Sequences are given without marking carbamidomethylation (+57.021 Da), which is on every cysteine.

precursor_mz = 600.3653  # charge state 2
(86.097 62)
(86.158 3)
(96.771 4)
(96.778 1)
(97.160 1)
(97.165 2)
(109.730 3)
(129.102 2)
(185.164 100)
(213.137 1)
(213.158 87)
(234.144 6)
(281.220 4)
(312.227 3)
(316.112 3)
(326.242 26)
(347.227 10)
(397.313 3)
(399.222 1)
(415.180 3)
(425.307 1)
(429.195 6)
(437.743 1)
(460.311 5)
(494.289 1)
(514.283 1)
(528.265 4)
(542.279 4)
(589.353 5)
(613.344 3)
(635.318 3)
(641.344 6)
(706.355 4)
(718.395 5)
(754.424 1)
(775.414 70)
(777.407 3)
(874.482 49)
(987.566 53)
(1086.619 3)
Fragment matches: 234.144 (y2), 347.227 (y3), 775.414 (y7), 874.482 (y8), 437.743 (y8^2), 987.566 (y9), 494.289 (y9^2), 213.158 (b2), 326.242 (b3), 425.307 (b4), 754.424 (b7), 129.102 (y1-H2O), 185.164 (a2), 397.313 (a4), 312.227 (int VIV), 429.195 (int VAEE), 86.097 (immonium L/I)
Likeliest peptide: LVIVAEEVLSK
Probability correct: 99%
Lower-ranked matches: none close
Elemental formula: C55H98N12O17 | Theoretical neutral mass: 1198.7173 Da | Explained intensity: 87% | Cleavages seen: 6 of 10 | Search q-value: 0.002 | Precursor neutral mass: 1198.716 Da

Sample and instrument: The proteins were cleaved with trypsin. MS instrument: Q Exactive | fragmentation: HCD.